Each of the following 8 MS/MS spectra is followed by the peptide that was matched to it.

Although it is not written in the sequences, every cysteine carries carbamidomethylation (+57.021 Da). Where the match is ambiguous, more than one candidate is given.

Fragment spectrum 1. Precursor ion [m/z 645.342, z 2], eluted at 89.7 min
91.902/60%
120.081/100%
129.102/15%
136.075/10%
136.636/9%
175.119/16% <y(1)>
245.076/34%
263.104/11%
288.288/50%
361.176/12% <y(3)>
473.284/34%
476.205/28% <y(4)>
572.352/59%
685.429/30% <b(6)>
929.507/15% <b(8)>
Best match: KETVVKEDEGR
Confidence: good

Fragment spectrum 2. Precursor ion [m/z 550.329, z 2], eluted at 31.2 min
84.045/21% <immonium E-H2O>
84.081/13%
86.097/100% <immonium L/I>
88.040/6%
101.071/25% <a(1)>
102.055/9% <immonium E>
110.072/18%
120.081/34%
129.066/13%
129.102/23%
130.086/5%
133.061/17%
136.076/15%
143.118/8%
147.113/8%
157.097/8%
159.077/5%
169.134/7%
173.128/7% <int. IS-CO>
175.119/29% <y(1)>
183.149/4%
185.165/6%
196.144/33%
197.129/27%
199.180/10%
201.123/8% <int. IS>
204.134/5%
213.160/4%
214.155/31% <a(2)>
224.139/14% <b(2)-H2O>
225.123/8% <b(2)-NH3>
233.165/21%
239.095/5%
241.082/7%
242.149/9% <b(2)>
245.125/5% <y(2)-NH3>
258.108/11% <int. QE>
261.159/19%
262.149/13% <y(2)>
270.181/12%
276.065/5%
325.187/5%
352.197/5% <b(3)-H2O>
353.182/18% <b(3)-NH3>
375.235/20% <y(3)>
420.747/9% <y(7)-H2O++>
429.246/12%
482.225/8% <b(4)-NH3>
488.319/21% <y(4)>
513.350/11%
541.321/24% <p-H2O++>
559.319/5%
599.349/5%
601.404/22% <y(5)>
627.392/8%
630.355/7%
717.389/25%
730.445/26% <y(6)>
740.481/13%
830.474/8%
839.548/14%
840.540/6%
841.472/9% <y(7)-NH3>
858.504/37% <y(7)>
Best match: QIQELIISR
Confidence: firm

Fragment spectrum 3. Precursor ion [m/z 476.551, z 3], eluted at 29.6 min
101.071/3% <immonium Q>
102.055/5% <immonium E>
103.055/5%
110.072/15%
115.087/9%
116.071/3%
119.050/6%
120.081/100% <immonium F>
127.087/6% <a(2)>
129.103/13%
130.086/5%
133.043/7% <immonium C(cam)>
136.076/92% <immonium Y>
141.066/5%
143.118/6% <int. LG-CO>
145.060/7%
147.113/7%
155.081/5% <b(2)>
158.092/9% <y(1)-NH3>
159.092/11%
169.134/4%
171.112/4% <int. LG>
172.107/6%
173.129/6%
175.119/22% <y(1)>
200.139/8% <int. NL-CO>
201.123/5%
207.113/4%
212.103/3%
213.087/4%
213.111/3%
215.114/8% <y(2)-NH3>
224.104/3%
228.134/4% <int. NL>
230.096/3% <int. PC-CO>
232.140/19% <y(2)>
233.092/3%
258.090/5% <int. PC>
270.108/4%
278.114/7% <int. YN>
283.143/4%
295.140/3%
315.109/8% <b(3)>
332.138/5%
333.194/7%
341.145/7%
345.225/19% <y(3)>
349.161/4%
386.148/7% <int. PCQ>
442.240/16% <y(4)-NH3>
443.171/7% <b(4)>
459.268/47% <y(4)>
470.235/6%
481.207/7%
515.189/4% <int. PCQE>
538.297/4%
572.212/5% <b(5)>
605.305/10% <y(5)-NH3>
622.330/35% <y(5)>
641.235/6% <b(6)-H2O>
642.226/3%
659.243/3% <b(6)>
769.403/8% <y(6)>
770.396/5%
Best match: GPCQESFYNLGR
Confidence: firm

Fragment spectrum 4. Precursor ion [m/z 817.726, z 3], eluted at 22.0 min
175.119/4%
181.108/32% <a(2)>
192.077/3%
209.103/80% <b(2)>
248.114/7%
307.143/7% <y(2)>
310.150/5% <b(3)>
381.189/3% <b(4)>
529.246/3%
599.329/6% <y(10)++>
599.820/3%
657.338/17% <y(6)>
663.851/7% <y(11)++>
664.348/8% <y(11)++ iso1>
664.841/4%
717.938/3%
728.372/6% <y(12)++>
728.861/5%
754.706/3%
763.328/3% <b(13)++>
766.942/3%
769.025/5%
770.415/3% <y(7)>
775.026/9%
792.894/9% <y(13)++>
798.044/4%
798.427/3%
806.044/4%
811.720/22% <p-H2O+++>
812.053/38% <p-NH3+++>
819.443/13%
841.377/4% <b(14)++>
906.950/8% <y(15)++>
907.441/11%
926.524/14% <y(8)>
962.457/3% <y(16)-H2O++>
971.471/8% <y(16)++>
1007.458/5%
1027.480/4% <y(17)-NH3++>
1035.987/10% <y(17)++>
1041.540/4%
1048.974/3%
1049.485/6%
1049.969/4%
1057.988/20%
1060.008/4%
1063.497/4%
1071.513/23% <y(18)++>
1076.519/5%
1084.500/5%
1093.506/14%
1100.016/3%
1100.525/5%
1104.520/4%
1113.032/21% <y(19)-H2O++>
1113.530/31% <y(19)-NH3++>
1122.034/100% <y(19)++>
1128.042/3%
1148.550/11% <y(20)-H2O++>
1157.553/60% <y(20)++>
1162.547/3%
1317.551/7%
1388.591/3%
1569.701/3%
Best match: HATAEEVEEEERDRIPGPVCK
Confidence: firm

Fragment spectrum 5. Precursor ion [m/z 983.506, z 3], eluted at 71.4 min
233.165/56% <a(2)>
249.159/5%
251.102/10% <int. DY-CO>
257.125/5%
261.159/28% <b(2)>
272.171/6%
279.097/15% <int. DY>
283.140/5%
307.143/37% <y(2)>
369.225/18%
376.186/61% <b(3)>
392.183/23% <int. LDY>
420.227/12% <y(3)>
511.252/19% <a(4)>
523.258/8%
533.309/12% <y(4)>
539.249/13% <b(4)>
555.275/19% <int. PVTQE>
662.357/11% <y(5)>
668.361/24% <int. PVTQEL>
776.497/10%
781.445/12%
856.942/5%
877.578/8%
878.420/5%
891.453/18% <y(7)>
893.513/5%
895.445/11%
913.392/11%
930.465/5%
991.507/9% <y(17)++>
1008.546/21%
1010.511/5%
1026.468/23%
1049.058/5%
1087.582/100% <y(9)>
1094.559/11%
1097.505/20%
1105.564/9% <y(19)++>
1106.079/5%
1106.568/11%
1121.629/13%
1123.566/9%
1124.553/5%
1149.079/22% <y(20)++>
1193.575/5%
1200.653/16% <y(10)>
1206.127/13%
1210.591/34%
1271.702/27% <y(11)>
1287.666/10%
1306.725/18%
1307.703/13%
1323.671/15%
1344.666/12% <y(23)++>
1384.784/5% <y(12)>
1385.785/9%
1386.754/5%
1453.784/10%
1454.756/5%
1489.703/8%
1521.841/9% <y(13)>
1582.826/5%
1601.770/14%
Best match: FLDYLSDLCVSNHIAIPVTQELICK
Confidence: firm

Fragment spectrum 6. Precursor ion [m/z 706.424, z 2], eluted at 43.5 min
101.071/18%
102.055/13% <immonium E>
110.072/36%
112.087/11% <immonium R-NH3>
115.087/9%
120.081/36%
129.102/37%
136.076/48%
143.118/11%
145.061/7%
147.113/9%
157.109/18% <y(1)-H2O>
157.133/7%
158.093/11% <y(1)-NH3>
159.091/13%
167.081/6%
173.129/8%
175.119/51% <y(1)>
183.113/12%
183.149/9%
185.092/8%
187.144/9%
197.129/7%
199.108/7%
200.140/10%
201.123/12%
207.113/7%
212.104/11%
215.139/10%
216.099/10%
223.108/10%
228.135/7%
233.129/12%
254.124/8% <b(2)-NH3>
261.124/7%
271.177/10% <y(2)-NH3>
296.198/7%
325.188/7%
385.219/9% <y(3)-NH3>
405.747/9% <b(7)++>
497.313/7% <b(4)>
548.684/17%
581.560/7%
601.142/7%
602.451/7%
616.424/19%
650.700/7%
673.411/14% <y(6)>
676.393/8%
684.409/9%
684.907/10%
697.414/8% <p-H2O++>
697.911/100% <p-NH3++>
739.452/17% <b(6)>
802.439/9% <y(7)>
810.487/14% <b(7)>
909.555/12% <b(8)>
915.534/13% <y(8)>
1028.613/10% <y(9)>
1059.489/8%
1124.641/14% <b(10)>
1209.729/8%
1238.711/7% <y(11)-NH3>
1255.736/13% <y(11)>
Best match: RNLIIEAVTNLR
Confidence: firm

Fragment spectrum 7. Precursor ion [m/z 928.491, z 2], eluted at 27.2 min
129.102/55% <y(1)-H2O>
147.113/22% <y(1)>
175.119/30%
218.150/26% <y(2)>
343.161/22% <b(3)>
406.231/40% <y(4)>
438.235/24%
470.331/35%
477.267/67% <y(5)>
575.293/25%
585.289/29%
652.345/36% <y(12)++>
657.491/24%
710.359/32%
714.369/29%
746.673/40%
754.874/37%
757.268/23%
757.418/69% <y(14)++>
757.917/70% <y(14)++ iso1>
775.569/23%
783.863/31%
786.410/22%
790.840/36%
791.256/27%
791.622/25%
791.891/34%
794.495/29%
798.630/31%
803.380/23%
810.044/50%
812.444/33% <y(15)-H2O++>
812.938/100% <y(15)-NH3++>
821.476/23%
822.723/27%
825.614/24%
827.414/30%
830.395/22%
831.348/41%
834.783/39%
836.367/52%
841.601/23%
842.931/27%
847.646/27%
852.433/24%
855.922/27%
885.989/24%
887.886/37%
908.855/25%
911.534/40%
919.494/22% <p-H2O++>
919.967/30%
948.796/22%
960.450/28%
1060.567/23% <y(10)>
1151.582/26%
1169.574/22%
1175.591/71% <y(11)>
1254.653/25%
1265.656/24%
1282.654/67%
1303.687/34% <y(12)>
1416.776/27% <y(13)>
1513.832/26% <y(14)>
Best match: VDQPLKDQENLVASTAK
Confidence: firm

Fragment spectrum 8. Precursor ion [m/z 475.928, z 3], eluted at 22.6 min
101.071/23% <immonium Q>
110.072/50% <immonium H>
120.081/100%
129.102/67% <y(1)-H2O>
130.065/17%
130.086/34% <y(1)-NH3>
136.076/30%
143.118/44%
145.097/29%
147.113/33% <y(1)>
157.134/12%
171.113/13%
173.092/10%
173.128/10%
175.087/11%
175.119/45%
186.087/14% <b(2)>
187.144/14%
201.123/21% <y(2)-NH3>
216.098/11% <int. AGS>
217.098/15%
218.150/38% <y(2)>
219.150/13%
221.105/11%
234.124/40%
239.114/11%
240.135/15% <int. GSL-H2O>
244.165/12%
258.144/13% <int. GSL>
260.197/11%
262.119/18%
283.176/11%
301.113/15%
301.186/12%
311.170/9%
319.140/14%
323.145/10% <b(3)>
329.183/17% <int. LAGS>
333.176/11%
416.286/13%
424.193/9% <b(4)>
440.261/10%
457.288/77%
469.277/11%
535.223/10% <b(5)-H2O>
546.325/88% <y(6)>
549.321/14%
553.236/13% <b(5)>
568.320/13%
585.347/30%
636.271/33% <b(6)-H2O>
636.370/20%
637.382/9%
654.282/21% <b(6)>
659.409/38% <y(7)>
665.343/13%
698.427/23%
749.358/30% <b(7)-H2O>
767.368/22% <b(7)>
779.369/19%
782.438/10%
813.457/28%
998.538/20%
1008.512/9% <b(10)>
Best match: GQHTETLLAGSLAK
Confidence: firm

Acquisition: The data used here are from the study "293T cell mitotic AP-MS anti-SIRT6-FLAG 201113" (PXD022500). Biological source: Homo sapiens. The study asks how SIRT6 and the anaphase-promoting complex (APC/C) regulate each other during mitosis. HEK293T cells stably expressing FLAG-tagged SIRT6 or an empty vector were arrested in mitosis with paclitaxel, and anti-FLAG immunoprecipitates were analysed by affinity purification mass spectrometry to find SIRT6 interaction partners. Sample conditions: strain: HEK293T; material: cells; treatment: paclitaxel (mitotic arrest); time: mitosis; medium: DMEM with 10% fetal bovine serum; extract: anti-FLAG immunoprecipitation, in-gel digest. The protease here was trypsin. Spectra were acquired by HCD fragmentation; the instrument was Q Exactive HF.